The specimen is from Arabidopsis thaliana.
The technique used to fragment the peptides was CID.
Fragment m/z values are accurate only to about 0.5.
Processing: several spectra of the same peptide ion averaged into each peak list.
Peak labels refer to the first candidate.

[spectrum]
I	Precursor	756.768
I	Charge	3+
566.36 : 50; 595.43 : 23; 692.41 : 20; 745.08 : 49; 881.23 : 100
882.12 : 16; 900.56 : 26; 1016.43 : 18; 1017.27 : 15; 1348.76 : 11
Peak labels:
m/z 566.36: y8-H2O++
m/z 595.43: y3
m/z 692.41: y4-NH3
m/z 881.23: b14++
m/z 900.56: b15-H2O++
Ranking:
1. (itraq8)-VVVSDSLDDIVLNSGK(itraq8)	0.60